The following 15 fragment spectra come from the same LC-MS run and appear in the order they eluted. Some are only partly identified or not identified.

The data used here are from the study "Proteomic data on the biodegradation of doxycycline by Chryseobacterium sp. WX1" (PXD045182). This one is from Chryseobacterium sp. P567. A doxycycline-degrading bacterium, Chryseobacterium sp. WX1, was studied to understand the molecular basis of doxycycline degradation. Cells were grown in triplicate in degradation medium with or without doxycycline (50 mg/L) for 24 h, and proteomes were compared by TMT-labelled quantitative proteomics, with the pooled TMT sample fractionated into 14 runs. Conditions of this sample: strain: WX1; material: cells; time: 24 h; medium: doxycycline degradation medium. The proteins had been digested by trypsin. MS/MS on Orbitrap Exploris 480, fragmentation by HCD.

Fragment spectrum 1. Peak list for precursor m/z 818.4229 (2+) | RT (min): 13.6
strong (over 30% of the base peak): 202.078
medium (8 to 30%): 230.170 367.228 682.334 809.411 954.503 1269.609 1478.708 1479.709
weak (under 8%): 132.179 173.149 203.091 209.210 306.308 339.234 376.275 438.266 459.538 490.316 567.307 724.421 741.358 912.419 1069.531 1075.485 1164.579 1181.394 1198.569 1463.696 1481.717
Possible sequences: {"[TMT6plex]-HAEDTEYANK[TMT6plex]": 0.99}
Calculated monoisotopic mass: 1634.8306 Da
Intensity explained: 47%
Observed mass: 1634.831 Da
Peptide ends: one end was not made by the enzyme
What each peak is: tag ion at 230.170, b4+ at 682.334, y9+ at 1269.609, b1+ at 367.228, y6+ at 954.503, parent-H2O++ at 809.411, b2+ at 438.266, y1+ at 376.275, y8+ at 1198.569, y7+ at 1069.531, y2+ at 490.316, y4+ at 724.421, b7+ at 1075.485, b3+ at 567.307, b6+ at 912.419, a1+ at 339.234

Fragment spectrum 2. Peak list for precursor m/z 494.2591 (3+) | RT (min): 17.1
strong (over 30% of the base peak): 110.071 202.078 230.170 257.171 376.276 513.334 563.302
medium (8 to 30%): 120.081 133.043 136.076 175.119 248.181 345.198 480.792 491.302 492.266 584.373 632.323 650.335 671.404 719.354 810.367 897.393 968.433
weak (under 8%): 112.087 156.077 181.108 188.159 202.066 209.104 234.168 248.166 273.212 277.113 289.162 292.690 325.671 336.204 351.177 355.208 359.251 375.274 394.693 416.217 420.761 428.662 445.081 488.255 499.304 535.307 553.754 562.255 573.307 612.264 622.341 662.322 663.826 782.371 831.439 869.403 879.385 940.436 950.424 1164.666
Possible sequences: {"[TMT6plex]-DFASC[Carbamidomethyl]SAHK[TMT6plex]": 0.99}
Calculated monoisotopic mass: 1479.7546 Da
Intensity explained: 70%
Observed mass: 1479.755 Da
Peptide ends: one end was not made by the enzyme
What each peak is: imm(H) at 110.071, y1+ at 376.276, y2++ at 257.171, tag ion at 230.170, y2+ at 513.334, b3+ at 563.302, b2+ at 492.266, b4+ at 650.335, b6+ at 897.393, imm(C(cam)) at 133.043, y3+ at 584.373, b4-H2O+ at 632.323, y4+ at 671.404, b5+ at 810.367, b7+ at 968.433, imm(F) at 120.081, b1+ at 345.198, b6-H2O+ at 879.385, a5+ at 782.371, y4++ at 336.204, a7+ at 940.436, y3++ at 292.690, parent-H2O+++ at 488.255, a4+ at 622.341, internal AH-CO at 181.108, a3+ at 535.307, a6+ at 869.403, b7-H2O+ at 950.424, y5++ at 416.217, internal AH at 209.104, y1-NH3+ at 359.251, y5+ at 831.439

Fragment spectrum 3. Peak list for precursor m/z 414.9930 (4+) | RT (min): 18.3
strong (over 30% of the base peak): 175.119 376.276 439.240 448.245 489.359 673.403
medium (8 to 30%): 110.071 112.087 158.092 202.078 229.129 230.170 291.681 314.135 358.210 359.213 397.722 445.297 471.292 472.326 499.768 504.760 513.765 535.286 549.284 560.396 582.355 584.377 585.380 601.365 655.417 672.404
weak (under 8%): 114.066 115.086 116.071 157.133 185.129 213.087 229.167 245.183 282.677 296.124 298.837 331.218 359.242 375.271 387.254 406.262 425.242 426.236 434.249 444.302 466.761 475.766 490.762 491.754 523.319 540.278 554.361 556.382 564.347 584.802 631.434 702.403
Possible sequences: {"SK[TMT6plex]HPDTMAAIK[TMT6plex]": 0.99}
Calculated monoisotopic mass: 1655.9435 Da
Intensity explained: 51%
Observed mass: 1655.943 Da
What each peak is: y1+ at 376.276, b6-H2O++ at 439.240, y2+ at 489.359, b6++ at 448.245, b8++ at 549.284, b3+ at 582.355, b7++ at 513.765, b5++ at 397.722, tag ion at 230.170, b7-H2O++ at 504.760, imm(H) at 110.071, b2+ at 445.297, y3+ at 560.396, b3++ at 291.681, internal PDT at 314.135, internal PDT-H2O at 296.124, b8-H2O++ at 540.278, internal AI-CO at 157.133, internal PD at 213.087, y2++ at 245.183, a3+ at 554.361, b9++ at 584.802, b3-H2O+ at 564.347, b3-H2O++ at 282.677, internal AI at 185.129, y4+ at 631.434

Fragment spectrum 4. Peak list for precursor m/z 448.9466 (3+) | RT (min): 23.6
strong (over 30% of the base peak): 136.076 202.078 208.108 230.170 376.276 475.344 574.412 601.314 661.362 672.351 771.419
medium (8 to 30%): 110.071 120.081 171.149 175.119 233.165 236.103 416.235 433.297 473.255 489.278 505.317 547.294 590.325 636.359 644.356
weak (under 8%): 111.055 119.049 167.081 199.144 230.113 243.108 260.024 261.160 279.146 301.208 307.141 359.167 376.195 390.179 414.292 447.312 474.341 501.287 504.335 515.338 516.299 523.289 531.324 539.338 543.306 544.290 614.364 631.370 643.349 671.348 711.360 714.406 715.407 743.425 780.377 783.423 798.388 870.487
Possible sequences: {"[TMT6plex]-ADGAGAVVVK[TMT6plex]": 0.99}
Calculated monoisotopic mass: 1343.8178 Da
Intensity explained: 54%
Observed mass: 1343.818 Da
Peptide ends: one end was not made by the enzyme
What each peak is: y1+ at 376.276, b6+ at 672.351, y2+ at 475.344, b5+ at 601.314, y3+ at 574.412, b7+ at 771.419, tag ion at 230.170, a6+ at 644.356, internal VV-CO at 171.149, b2+ at 416.235, b3+ at 473.255, b4+ at 544.290, a7+ at 743.425, internal VV at 199.144, b8+ at 870.487, b1+ at 301.208, a4+ at 516.299

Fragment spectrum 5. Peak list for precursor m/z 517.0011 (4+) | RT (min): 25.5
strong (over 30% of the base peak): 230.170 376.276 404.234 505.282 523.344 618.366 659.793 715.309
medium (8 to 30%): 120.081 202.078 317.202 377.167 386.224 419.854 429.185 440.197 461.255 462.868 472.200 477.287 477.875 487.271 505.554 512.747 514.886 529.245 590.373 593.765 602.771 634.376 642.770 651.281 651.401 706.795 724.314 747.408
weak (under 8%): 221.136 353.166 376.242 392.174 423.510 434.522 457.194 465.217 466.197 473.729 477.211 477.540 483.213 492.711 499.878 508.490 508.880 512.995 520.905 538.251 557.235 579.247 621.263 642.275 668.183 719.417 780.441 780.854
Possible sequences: {"[TMT6plex]-SSTLENEEQEQFK[TMT6plex] + a calcium ion in place of two protons (+37.947 Da) (site open)": 0.90}
Observed mass: 2063.975 Da
What each peak is: b3+ at 505.282, y1+ at 376.276, y2+ at 523.344, tag ion at 230.170, b2+ at 404.234, y9-H2O++ at 715.309, y8++ at 659.793, b4+ at 618.366, y3-NH3+ at 634.376, imm(F) at 120.081, b3-H2O+ at 487.271, y9++ at 724.314, y8-NH3++ at 651.281, a3+ at 477.287, b5+ at 747.408, y3+ at 651.401, b1+ at 317.202, y6-H2O++ at 529.245, y7-H2O++ at 593.765, b2-H2O+ at 386.224, a4+ at 590.373, y7++ at 602.771, parent-NH3++++ at 512.747, parent-NH3++++ M+1 at 512.995, y6++ at 538.251, y10++ at 780.854, a2+ at 376.242, y4+ at 780.441, a5+ at 719.417

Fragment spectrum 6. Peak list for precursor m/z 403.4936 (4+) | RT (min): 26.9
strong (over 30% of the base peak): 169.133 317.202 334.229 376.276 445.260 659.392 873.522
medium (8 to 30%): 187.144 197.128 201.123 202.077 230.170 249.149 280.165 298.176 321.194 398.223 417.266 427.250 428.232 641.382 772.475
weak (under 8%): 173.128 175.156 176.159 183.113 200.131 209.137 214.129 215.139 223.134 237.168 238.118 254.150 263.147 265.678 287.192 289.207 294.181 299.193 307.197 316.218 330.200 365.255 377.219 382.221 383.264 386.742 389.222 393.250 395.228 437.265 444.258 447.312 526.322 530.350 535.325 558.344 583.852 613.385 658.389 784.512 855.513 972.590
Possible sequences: {"[TMT6plex]-SQPPVTIET[Dehydrated]AK[TMT6plex]": 0.90}
Calculated monoisotopic mass: 1609.9445 Da
Intensity explained: 76%
Protein: C-type cytochrome (EU348_13255, A0A411DP69)
Observed mass: 1609.945 Da
What each peak is: b2+ at 445.260, y4+ at 659.392, internal PV-CO at 169.133, b1+ at 317.202, y6+ at 873.522, y1+ at 376.276, internal TI-CO at 187.144, y5+ at 772.475, internal PV at 197.128, a2+ at 417.266, internal PVT at 298.176, tag ion at 230.170, y4-H2O++ at 321.194, y4-H2O+ at 641.382, b2-NH3+ at 428.232, internal PVT-H2O at 280.165, internal VT at 201.123, b2-H2O+ at 427.250, y5++ at 386.742, internal PPVT at 395.228, a1+ at 289.207, y4++ at 330.200, y2+ at 447.312, y6++ at 437.265, y9++ at 583.852, y7+ at 972.590, internal VT-CO at 173.128, y8++ at 535.325, y3+ at 530.350, y8-H2O++ at 526.322, y6-H2O+ at 855.513, internal TI at 215.139, internal VT-H2O at 183.113, internal PPV at 294.181, y3++ at 265.678

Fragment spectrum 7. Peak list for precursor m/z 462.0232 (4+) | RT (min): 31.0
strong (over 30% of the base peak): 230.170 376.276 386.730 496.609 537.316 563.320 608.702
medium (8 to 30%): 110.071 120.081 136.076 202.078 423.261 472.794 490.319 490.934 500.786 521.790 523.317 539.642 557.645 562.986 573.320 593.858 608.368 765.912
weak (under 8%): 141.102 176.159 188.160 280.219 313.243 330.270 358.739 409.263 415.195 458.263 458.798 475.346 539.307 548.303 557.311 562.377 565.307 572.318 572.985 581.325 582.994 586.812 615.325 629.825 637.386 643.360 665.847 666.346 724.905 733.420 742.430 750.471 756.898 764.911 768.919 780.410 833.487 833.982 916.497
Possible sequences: {"[TMT6plex]-K[TMT6plex]EEVEIFNK[TMT6plex] plus a sodium ion in place of a proton (+21.982 Da), site not determined": 0.90}
Observed mass: 1844.064 Da
What each peak is: tag ion at 230.170, y1+ at 376.276, imm(F) at 120.081, b3++ at 423.261, y6++ at 500.786, b4++ at 472.794, y2+ at 490.319, y3+ at 637.386, b2++ at 358.739, b5-H2O++ at 539.307, y7++ at 565.307, y4+ at 750.471, y8++ at 629.825, b5++ at 548.303

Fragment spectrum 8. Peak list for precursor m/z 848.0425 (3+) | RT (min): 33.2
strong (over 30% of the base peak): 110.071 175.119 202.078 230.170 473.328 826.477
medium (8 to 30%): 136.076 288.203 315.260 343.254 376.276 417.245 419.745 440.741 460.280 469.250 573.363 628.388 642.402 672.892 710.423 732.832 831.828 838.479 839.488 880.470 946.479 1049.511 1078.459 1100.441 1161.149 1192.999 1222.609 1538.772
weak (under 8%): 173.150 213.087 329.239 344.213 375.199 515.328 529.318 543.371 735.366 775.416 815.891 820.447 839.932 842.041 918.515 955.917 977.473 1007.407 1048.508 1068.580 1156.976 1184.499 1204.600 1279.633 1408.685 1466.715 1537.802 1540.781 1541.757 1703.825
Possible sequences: {"[TMT6plex]-IGEVHDGASTMDWMEQEAER with a sodium ion in place of a proton (+21.982 Da) (unlocalised)": 0.40, "anything else": 0.60}
Observed mass: 2541.106 Da
What each peak is: tag ion at 230.170, y1+ at 175.119, imm(H) at 110.071, y14++ at 831.828, b12++ at 732.832, y8+ at 1078.459, b6+ at 880.470, b1+ at 343.254, y19++ at 1100.441, b6++ at 440.741, a1+ at 315.260, b4+ at 628.388, b7++ at 469.250, b3+ at 529.318, y3+ at 375.199, y17++ at 1007.407, b19++ at 1184.499, parent-H2O+++ at 842.041, b15++ at 955.917

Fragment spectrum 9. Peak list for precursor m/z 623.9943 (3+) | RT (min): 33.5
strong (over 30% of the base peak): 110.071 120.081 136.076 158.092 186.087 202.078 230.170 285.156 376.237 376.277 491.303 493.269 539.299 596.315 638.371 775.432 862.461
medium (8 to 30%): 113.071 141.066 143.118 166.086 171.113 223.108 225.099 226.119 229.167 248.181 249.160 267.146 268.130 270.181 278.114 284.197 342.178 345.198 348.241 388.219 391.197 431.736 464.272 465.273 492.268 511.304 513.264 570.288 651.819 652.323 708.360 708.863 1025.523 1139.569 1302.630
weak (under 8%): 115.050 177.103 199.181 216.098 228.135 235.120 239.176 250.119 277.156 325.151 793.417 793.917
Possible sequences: {"NAVGIIYNYSHFDK[TMT6plex]": 0.99}
Calculated monoisotopic mass: 1868.9624 Da
Intensity explained: 65%
Protein: YaiO family outer membrane beta-barrel protein (yaiO, A0A411DL75)
Observed mass: 1868.961 Da
What each peak is: a2+ at 158.092, y1+ at 376.277, b2+ at 186.087, y3+ at 638.371, tag ion at 230.170, imm(Y) at 136.076, imm(H) at 110.071, y2+ at 491.303, y4+ at 775.432, y5+ at 862.461, b3+ at 285.156, imm(F) at 120.081, y4++ at 388.219, y8++ M+1 at 652.323, internal AV-CO at 143.118, y6+ at 1025.523, y7+ at 1139.569, internal YN at 278.114, internal GII at 284.197, y8++ at 651.819, internal AV at 171.113, y8+ at 1302.630, b3-NH3+ at 268.130, b4+ at 342.178, y9++ M+1 at 708.863, y7++ at 570.288, internal IYN at 391.197, y5++ at 431.736, internal VGI at 270.181, internal SH at 225.099, y6++ at 513.264, y9++ at 708.360, b3-H2O+ at 267.146, internal IY-CO at 249.160, y11++ M+1 at 793.917, internal IY at 277.156, b4-NH3+ at 325.151, y11++ at 793.417, internal AVG at 228.135, internal YN-CO at 250.119

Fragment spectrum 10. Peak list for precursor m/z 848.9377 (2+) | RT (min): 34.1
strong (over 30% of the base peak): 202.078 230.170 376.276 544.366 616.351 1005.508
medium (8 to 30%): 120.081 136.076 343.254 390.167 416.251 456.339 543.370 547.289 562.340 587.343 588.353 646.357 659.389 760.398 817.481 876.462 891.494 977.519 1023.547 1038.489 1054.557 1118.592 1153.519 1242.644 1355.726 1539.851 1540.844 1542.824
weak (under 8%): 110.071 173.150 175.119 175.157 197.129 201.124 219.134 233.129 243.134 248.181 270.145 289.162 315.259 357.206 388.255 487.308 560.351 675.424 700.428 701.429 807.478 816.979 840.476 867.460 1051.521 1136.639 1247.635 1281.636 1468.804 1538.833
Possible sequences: {"[TMT6plex]-WMVNYDDPAK[TMT6plex]": 0.99}
Calculated monoisotopic mass: 1695.8696 Da
Intensity explained: 34%
Observed mass: 1695.861 Da
Peptide ends: one end was not made by the enzyme
What each peak is: tag ion at 230.170, y3+ at 544.366, y1+ at 376.276, b7+ at 1153.519, b1+ at 416.251, b2+ at 547.289, y4+ at 659.389, imm(Y) at 136.076, b4+ at 760.398, b6+ at 1038.489, b3+ at 646.357, a1+ at 388.255, y9+ at 1281.636, y7+ at 1051.521

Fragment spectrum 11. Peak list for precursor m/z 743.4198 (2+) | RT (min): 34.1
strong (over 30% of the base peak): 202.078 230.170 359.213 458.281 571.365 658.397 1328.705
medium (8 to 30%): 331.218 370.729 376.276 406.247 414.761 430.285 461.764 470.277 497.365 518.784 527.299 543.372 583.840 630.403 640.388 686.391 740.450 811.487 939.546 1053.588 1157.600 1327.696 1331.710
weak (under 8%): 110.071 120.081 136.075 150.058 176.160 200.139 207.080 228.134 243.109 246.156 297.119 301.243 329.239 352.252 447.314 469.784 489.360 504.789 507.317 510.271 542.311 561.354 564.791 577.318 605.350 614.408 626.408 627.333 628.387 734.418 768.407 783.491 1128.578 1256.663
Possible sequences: {"[TMT6plex]-VFEIPEGSK[TMT6plex] with a sodium ion in place of a proton (+21.982 Da); the site is not settled": 0.40, "anything else": 0.60}
Observed mass: 1484.825 Da
What each peak is: tag ion at 230.170, y1+ at 376.276, y8+ at 1157.600, imm(F) at 120.081, b1+ at 329.239, a1+ at 301.243, parent-H2O++ at 734.418, b3+ at 605.350, y5+ at 768.407

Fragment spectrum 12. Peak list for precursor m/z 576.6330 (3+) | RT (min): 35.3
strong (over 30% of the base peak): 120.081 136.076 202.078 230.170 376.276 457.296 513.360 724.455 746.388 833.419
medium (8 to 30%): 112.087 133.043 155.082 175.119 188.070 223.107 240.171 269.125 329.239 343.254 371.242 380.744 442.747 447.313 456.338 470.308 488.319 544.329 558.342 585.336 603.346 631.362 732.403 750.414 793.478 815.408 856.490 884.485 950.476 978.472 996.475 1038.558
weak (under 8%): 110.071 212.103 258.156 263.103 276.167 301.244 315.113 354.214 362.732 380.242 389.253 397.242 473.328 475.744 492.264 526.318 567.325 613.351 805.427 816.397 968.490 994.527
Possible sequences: unidentified
Observed mass: 1726.877 Da

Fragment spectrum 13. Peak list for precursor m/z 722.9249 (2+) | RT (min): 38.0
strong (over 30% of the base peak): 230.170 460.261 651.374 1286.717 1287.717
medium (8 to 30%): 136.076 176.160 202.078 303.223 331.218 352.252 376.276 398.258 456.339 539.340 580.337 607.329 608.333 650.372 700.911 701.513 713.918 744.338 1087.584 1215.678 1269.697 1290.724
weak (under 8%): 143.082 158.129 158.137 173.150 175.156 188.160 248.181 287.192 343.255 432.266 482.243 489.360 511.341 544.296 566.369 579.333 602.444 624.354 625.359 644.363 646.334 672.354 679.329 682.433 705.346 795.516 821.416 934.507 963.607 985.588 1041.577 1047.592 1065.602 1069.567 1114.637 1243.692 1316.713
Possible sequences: {"[TMT6plex]-TEFDVILK[TMT6plex] with a sodium ion in place of a proton (+21.982 Da); the site is not settled": 0.90}
Observed mass: 1443.835 Da
What each peak is: tag ion at 230.170, b2+ at 460.261, y1+ at 376.276, b4+ at 744.338, b1+ at 331.218, parent-H2O++ at 713.918, y4+ at 701.513, b3+ at 607.329, a1+ at 303.223, a2+ at 432.266, a7+ at 1041.577, y6+ at 985.588, y7+ at 1114.637, a3+ at 579.333, y2+ at 489.360, b7+ at 1069.567, y3+ at 602.444

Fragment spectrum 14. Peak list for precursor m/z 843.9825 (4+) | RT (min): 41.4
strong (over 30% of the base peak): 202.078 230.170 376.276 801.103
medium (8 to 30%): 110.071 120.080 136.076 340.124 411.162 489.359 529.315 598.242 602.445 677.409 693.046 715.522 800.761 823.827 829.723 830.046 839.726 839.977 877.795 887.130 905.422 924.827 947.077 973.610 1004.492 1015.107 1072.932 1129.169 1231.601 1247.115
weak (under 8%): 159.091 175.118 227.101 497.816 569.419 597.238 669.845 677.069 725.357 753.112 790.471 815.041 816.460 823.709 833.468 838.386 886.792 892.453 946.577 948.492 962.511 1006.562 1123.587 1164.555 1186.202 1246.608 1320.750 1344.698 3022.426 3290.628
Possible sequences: {"[TMT6plex]-EGISC[Carbamidomethyl]EVINIHTIK[TMT6plex]PLDEEIILK[TMT6plex], carrying a sodium ion in place of a proton (+21.982 Da) at an undetermined site": 0.90}
Observed mass: 3371.901 Da
What each peak is: y1+ at 376.276, tag ion at 230.170, y2+ at 489.359, b19+++ M+1 at 887.130, b6+ at 905.422, parent-NH3++++ M+1 at 839.977, imm(H) at 110.071, b7+ at 1004.492, parent-NH3++++ at 839.726, y6+ at 973.610, y13++ at 1015.107, y3+ at 602.445, b17+++ at 800.761, y4+ at 715.522, b3+ at 529.315, b9+ at 1231.601, b19+++ at 886.792, b10+ at 1344.698, y9+ at 1320.750, y16+++ at 790.471, y12++ at 946.577, y13+++ at 677.069

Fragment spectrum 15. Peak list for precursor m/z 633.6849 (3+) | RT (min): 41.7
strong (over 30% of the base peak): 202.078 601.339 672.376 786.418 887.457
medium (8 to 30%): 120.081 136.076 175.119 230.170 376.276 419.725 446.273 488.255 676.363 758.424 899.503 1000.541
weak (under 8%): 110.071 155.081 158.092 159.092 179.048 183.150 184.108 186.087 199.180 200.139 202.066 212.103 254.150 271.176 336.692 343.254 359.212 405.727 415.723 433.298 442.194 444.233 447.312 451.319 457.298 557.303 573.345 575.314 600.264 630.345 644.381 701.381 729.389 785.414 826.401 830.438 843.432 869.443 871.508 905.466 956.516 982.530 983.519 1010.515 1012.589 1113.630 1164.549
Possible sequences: {"[TMT6plex]-EEIANIIGT[Dehydrated]ATESAIR": 0.80, "[TMT6plex]-EEIANIIGTAT[Dehydrated]ESAIR": 0.05, "anything else": 0.15}
Localization is not certain.
Observed mass: 1898.033 Da
What each peak is under the best match: b5+ at 786.418, y9+ at 887.457, b4+ at 672.376, b3+ at 601.339, y10+ at 1000.541, b6+ at 899.503, b2+ at 488.255, y1+ at 175.119, y4+ at 446.273, a5+ at 758.424, tag ion at 230.170, y6+ at 676.363, internal AN at 186.087, y9++ at 444.233, y9-H2O+ at 869.443, a6+ at 871.508, y8+ at 830.438, y5+ at 575.314, y7-H2O+ at 729.389, a3+ at 573.345, internal IGT[Dehydrated] at 254.150, y8++ at 415.723, y2-NH3+ at 271.176, internal T[Dehydrated]A at 155.081, internal GT[Dehydrated]A at 212.103, y10-H2O+ at 982.530, b1+ at 359.212, a4+ at 644.381, y11+ at 1113.630, y10-NH3+ at 983.519, y5-H2O+ at 557.303, y1-NH3+ at 158.092, b7+ at 1012.589